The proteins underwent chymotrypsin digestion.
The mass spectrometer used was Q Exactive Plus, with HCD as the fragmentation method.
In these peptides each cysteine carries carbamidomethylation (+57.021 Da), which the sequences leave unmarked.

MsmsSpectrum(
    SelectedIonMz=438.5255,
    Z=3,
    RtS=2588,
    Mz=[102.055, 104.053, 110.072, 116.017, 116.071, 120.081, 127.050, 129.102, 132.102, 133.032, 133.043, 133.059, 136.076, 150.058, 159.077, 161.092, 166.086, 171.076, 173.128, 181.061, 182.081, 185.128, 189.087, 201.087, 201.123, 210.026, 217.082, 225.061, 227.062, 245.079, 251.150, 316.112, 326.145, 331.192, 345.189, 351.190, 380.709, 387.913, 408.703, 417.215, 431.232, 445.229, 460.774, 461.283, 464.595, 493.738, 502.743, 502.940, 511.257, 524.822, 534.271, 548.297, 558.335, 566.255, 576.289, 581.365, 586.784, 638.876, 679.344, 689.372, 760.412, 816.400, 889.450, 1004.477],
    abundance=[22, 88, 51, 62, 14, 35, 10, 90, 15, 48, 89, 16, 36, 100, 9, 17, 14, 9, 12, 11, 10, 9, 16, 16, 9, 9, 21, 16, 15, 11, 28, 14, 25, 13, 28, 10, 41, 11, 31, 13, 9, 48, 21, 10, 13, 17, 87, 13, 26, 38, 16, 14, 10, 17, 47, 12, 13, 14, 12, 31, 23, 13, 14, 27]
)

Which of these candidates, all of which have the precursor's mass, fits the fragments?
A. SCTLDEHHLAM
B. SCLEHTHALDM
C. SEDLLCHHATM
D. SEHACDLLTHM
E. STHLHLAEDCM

E, which is STHLHLAEDCM. Count of matched b and y ions: 1 for A, 1 for B, 2 for C, 2 for D and 12 for E.

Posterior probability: 0.99
Ion assignments: imm E at 102.055 | imm M at 104.053 | imm H at 110.072 | imm C(cam) at 133.043 | y1 at 150.058 | a2 at 161.092 | b2-H2O at 171.076 | int LA at 185.128 | b2 at 189.087 | int AE at 201.087 | int ED-CO at 217.082 | int ED at 245.079 | int HL at 251.150 | int AED at 316.112 | b3 at 326.145 | b6++ at 345.189 | b7++ at 380.709 | b8++ at 445.229 | b9-H2O++ at 493.738 | b9++ at 502.743 | a5 at 548.297 | b5 at 576.289 | b6 at 689.372 | b7 at 760.412 | b8 at 889.450 | b9 at 1004.477